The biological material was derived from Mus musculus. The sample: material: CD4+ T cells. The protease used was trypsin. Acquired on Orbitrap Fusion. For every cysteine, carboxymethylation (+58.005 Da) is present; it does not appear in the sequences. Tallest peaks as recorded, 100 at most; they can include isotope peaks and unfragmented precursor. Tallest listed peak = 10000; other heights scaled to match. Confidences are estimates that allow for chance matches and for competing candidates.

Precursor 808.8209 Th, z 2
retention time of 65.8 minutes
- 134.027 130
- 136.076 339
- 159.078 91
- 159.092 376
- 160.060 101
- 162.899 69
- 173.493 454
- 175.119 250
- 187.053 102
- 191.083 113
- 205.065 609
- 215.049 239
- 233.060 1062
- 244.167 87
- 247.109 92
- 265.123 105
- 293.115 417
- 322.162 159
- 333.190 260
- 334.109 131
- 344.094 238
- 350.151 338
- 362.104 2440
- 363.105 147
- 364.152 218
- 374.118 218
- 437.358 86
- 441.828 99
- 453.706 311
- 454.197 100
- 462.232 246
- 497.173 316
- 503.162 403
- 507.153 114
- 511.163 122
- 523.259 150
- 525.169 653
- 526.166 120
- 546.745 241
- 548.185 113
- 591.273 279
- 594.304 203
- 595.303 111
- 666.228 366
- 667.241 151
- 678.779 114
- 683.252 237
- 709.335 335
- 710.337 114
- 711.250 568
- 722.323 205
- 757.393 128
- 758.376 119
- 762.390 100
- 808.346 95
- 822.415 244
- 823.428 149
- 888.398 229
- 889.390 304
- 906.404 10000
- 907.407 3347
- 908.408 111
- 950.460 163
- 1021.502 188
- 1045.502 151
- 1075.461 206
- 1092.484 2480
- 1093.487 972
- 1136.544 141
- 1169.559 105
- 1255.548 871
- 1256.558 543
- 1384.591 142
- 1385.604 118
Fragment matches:
* 906.40 = y8
* 907.41 = y8+i
* 1092.48 = y9
* 362.10 = b3
* 233.06 = b2
* 1093.49 = y9+i
* 1255.55 = y10
* 525.17 = b4
* 205.07 = a2
* 711.25 = b5
* 1256.56 = y10+i
* 293.12 = EY internal
* 159.09 = immonium W
* 136.08 = immonium Y
* 350.15 = YW internal
* 497.17 = a4
* 453.71 = y8^2
* 591.27 = y5
* 333.19 = y3
* 175.12 = y1
* 462.23 = y4
* 546.75 = y9^2
* 215.05 = b2-H2O
* 344.09 = b3-H2O
* 683.25 = a5
* 888.40 = y8-H2O
* 364.15 = AEY internal
* 1075.46 = y9-NH3
* 722.32 = y6
* 363.11 = b3+i
* 1384.59 = y11
* 334.11 = a3
* 134.03 = a1
* 1385.60 = y11+i
* 507.15 = b4-H2O
* 908.41 = y8+2i
* 159.08 = GT internal
Candidate sequences:
1. CAEYWPSMEEGTR - high
Mods: only the fixed ones; Formula: C68H97N17O25S2; Theoretical neutral mass: 1615.6283 Da; Error: -0.6 ppm; Matched intensity: 83%; Cleavages seen: 9 of 12; Precursor neutral mass: 1615.627 Da